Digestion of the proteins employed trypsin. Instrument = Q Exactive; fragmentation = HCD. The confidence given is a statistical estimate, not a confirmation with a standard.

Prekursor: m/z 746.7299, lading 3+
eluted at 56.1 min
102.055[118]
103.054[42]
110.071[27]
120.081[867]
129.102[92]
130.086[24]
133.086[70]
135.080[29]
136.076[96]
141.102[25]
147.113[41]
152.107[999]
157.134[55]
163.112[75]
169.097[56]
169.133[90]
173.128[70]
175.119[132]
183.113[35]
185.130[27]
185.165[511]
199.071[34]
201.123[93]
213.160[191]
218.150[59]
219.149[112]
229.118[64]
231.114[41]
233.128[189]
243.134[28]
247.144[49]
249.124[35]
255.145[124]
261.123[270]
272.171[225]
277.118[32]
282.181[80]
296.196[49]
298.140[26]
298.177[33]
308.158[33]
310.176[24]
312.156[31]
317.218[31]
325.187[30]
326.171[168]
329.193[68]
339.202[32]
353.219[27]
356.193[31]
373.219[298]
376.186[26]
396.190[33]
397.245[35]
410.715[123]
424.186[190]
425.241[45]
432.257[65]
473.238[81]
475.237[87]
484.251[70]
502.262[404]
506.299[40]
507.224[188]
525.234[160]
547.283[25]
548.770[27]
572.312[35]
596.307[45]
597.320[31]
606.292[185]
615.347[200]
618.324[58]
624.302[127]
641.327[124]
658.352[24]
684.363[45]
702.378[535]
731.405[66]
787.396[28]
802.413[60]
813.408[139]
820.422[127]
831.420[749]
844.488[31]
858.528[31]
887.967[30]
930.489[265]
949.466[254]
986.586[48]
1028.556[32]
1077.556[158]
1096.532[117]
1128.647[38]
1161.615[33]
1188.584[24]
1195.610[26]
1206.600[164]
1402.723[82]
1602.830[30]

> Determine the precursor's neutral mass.
2237.168 Da. Working: subtract the proton mass 1.00728 from the m/z, then multiply by 3.

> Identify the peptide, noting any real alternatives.
LVPYYTVK(cr)EFVESLETPR
Probability correct: 0.99

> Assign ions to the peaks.
102.055 → immonium E
120.081 → immonium F
136.076 → immonium Y
173.128 → TV-CO internal
175.119 → y1
183.113 → TV-H2O internal
185.165 → a2
201.123 → TV internal
213.160 → b2
219.149 → FV-CO internal
229.118 → VE internal
233.128 → PY-CO internal
243.134 → LE internal
247.144 → FV internal
249.124 → EF-CO internal
255.145 → y2-NH3
261.123 → PY internal
272.171 → y2
277.118 → EF internal
296.196 → VK(cr) internal
298.177 → K(cr)E-CO internal
308.158 → K(cr)E-H2O internal
326.171 → K(cr)E internal
356.193 → y3-NH3
373.219 → y3
376.186 → EFV internal
397.245 → TVK(cr) internal
424.186 → PYY internal
425.241 → VK(cr)E internal
473.238 → K(cr)EF internal
484.251 → y4-H2O
502.262 → y4
525.234 → PYYT internal
572.312 → b9-H2O++
615.347 → y5
618.324 → b5-H2O
624.302 → PYYTV internal
684.363 → y6-H2O
702.378 → y6
813.408 → y7-H2O
820.422 → PYYTVK(cr) internal
831.420 → y7
930.489 → y8
1077.556 → y9
1161.615 → b9
1188.584 → y10-H2O
1206.600 → y10
1402.723 → y11
1602.830 → y13

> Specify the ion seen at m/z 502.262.
The signal at m/z 502.262 is annotated y4: the last 4 residues (ETPR), charge 1+.

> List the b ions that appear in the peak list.
b2 and b9.